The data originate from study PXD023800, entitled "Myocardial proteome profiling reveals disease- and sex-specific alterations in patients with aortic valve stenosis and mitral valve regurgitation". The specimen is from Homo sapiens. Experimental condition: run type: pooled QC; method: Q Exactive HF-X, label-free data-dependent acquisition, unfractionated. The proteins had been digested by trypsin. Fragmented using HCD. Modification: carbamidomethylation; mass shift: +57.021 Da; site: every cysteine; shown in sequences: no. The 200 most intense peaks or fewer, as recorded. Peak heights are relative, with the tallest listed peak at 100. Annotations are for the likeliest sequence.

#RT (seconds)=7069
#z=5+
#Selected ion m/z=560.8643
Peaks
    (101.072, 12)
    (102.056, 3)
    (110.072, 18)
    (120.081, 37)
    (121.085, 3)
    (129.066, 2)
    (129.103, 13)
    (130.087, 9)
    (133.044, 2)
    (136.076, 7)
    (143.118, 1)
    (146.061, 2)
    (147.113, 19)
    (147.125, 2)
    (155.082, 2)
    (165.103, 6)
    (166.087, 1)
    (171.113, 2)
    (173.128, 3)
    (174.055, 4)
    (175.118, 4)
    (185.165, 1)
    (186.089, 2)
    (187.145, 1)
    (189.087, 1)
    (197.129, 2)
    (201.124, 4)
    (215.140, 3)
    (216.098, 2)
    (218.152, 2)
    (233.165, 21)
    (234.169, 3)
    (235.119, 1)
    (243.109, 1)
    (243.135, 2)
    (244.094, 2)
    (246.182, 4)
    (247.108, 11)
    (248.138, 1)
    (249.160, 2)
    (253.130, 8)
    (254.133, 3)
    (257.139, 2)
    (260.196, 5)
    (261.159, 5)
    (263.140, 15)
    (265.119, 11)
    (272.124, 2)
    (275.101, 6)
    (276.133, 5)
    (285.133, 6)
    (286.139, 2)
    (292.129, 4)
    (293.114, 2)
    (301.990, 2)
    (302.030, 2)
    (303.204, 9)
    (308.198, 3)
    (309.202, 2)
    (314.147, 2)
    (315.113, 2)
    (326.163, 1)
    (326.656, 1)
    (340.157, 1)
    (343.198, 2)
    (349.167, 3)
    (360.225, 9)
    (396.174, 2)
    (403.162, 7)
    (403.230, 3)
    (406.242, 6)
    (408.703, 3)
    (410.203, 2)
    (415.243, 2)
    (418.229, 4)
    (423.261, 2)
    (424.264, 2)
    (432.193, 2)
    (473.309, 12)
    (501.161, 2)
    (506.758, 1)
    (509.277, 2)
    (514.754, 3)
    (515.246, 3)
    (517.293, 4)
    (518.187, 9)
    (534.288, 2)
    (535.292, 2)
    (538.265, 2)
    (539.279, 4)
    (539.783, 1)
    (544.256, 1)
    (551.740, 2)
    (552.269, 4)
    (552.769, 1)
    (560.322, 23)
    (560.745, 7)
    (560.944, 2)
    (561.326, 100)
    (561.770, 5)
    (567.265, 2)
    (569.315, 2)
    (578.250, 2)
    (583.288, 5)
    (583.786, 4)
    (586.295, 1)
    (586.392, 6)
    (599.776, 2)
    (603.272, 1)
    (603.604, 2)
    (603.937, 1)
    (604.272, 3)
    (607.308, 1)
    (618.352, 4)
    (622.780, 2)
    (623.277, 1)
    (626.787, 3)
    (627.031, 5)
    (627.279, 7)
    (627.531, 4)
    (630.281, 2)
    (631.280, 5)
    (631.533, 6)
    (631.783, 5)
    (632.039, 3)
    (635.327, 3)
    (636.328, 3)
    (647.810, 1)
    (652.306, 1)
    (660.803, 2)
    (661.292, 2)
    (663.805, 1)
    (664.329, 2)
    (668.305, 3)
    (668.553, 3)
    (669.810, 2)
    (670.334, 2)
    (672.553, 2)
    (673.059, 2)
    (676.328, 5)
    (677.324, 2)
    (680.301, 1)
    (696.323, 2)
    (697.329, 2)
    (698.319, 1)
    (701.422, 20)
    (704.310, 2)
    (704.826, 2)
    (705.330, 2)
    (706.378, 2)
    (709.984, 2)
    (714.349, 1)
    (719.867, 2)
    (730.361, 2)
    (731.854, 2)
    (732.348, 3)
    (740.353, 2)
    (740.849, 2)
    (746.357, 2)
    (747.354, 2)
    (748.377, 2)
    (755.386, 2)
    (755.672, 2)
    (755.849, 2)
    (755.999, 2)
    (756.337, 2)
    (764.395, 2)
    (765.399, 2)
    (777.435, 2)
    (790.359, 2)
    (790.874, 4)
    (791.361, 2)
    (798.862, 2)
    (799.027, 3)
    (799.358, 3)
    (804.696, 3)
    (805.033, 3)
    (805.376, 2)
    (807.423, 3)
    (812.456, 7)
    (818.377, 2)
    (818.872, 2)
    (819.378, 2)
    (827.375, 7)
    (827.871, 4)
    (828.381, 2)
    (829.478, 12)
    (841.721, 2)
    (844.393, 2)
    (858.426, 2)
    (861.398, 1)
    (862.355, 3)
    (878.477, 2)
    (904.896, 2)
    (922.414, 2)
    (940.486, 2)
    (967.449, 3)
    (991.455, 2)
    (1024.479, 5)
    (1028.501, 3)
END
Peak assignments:
147.113: y1+ +K
246.182: y2+ +V
303.204: y3+ +G
418.229: y4+ +D
517.293: y5+ +V
618.352: y6+ +T
1028.501: y10+
514.754: y10++
583.288: y11++ +H
647.810: y12++ +E
704.826: y13++ +N
798.862: y15++ +ST
827.375: y16++ +G
922.414: y17++ +W[Trp->Kynurenin]
709.984: y19+++ +FH
755.672: y20+++ +H
804.696: y21+++ +F
261.159: b2+ +LF
818.377: b13++
129.103: y1-H2O+
130.087: y1-NH3+
696.323: y13-NH3++
746.357: y14-H2O++
790.359: y15-NH3++
233.165: a2+
272.124: int VDG
101.072: imm Q
102.056: imm E
110.072: imm H
120.081: imm F
121.085: imm F isotope
234.169: a2+ isotope
583.786: y11++ isotope
705.330: y13++ isotope
799.358: y15++ isotope
805.033: y21+++ isotope
818.872: b13++ isotope
819.378: b13++ 2nd isotope
827.871: y16++ isotope
What it could be:
- LFQFHFHW[Trp->Kynurenin]GSTNEHGSEHTVDGVK	0.80
Precursor neutral mass: 2799.285 Da